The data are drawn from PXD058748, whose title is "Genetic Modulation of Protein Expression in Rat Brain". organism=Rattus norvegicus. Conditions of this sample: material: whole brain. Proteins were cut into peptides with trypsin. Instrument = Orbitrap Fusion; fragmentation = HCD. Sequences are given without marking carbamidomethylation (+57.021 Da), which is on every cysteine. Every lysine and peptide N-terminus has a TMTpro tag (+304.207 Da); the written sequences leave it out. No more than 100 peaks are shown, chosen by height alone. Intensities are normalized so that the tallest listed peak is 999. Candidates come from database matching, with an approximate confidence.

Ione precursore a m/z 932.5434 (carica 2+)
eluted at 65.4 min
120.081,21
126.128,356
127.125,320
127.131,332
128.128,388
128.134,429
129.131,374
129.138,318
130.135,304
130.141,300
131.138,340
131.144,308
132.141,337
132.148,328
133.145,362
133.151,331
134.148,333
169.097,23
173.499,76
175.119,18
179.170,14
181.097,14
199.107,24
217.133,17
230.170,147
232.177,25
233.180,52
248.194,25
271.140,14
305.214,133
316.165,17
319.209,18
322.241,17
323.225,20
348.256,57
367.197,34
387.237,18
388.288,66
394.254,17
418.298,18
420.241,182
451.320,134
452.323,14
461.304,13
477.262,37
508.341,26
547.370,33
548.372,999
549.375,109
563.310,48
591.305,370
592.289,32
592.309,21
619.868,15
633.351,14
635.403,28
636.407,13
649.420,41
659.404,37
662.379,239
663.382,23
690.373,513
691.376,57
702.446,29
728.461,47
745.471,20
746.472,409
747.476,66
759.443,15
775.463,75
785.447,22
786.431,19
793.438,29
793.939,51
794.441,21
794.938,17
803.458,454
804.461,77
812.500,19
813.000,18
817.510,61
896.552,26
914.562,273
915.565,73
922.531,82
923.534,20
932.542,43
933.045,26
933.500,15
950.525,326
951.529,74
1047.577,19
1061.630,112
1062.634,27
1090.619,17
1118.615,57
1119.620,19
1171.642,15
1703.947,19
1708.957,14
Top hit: DGNVIFPAPTPK, probability 99%
Modifications: only the fixed ones
Formula: C74[13C]14H140N16[15N]4O23
Theoretical neutral mass: 1863.0751 Da
Precursor mass error: -1.5 ppm
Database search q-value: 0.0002
From protein: proton-translocating NAD(P)(+) transhydrogenase (Nnt, A0A8I6A0P0)
Residues: 486-497
Species: Rattus norvegicus
Measured neutral mass: 1863.072 Da
Stretches of unproven order: none
Fragment annotation: y(1) 451.320; y(2) 548.372; y(3) 649.420; y(4) 746.472; y(5) 817.510; y(6) 914.562; y(7) 1061.630; b(1) 420.241; b(2) 477.262; b(3) 591.305; b(4) 690.373; b(5) 803.458; b(6) 950.525; b(7) 1047.577; b(8) 1118.615; y(4)-18 728.461; y(6)-18 896.552; b(5)-18 785.447; b(5)-17 786.431; a(3) 563.310; a(4) 662.379; a(5) 775.463; a(6) 922.531; a(8) 1090.619; prec^2 932.542; int PA 169.097; int PT-18 181.097; int PT 199.107; int GNV 271.140; int FPA 316.165; int PAPT 367.197; Imm-F 120.081; cleaved tag 305.214; tag reporter 126.128; tag reporter 127.125; tag reporter 127.131; tag reporter 128.128; tag reporter 128.134; tag reporter 129.131; tag reporter 129.138; tag reporter 130.135; tag reporter 130.141; tag reporter 131.138; tag reporter 131.144; tag reporter 132.141; tag reporter 132.148; tag reporter 133.145; tag reporter 133.151; tag reporter 134.148; y(1) M+1 452.323; y(2) M+1 549.375; b(3) M+1 592.309; a(4) M+1 663.382; b(4) M+1 691.376; y(4) M+1 747.476; b(5) M+1 804.461; y(6) M+1 915.565; a(6) M+1 923.534; prec^2 M+1 933.045; b(6) M+1 951.529; y(7) M+1 1062.634; b(8) M+1 1119.620